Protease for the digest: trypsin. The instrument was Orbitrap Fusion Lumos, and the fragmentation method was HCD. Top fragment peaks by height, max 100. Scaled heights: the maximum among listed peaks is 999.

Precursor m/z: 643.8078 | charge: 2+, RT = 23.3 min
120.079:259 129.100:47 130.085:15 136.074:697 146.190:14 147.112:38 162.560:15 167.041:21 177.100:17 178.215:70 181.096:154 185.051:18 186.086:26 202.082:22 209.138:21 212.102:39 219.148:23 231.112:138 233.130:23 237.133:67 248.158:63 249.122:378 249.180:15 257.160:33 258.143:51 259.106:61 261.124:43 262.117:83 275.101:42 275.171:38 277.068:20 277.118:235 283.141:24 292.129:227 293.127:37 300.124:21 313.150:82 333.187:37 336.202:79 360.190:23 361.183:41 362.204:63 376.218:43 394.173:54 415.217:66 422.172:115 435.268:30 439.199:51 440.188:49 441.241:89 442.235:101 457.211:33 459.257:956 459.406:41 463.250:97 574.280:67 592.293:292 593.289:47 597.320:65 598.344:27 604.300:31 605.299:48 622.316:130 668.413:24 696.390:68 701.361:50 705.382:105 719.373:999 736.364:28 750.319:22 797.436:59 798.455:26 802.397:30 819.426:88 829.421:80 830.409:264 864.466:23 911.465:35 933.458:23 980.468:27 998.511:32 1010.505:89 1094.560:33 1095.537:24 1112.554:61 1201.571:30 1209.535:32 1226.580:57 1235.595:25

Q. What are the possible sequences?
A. EFYQPYPNTK
How sure: very strong, 99%

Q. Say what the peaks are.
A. imm(F) at 120.079, y1-NH3+ at 130.085, imm(Y) at 136.074, y1+ at 147.112, internal PN at 212.102, internal PY-CO at 233.130, y2+ at 248.158, a2+ at 249.122, b2-H2O+ at 259.106, internal PY at 261.124, b2+ at 277.118, internal YQ at 292.129, internal PNT at 313.150, y6++ at 360.190, y3+ at 362.204, y7-H2O++ at 415.217, b3-H2O+ at 422.172, internal FYQ at 439.199, b3+ at 440.188, y4-H2O+ at 441.241, y4-NH3+ at 442.235, y4+ at 459.257, y5-H2O+ at 604.300, y5-NH3+ at 605.299, y5+ at 622.316, y6-H2O+ at 701.361, y6+ at 719.373, y7-H2O+ at 829.421, y7-NH3+ at 830.409, y8+ at 1010.505
Probably mixed in: GGFVVHVTNSNNIESTQK (3+, m/z 644.33): b3+ at 262.117, y2+ at 275.171, y3+ at 376.218, y4+ at 463.250, y5+ at 592.293, y6+ at 705.382, b8+ at 797.436, y7+ at 819.426, y8+ at 933.458, b10+ at 998.511, b11+ at 1112.554, y11+ at 1235.595